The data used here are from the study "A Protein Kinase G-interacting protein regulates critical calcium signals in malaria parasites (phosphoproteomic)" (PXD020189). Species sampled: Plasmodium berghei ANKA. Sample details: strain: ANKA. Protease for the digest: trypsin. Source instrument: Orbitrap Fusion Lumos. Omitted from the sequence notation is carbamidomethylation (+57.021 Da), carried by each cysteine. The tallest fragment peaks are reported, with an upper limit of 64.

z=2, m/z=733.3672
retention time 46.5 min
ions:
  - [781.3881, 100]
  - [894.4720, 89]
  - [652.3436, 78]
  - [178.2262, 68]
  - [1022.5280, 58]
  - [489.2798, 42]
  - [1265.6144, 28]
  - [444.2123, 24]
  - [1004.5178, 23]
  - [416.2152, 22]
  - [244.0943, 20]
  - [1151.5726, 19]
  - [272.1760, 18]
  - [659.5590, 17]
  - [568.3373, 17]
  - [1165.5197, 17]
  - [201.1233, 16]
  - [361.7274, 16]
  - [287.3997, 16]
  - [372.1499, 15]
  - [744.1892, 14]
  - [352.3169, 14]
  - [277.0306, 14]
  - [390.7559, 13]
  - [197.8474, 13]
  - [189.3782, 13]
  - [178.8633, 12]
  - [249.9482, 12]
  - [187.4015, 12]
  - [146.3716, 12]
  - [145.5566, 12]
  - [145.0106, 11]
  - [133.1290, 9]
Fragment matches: y4 489.2798, y5 652.3436, y6 781.3881, y7 894.4720, y8 1022.5280, y9 1151.5726, y10 1265.6144, b2 201.1233, b4 444.2123, y8-H2O 1004.5178, a4 416.2152, internal NE 244.0943, internal NEQ 372.1499
Ranking:
- LSNEQIEYSINR	very strong
Modifications: none | Formula: C62H100N18O23 | Calculated mass: 1464.7209 Da | Precursor mass error: -0.7 ppm | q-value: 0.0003 | Source protein: DDRGK domain-containing protein, putative (PBANKA_0927700, A0A509AQ22) | Organism: Plasmodium berghei | Observed mass: 1464.720 Da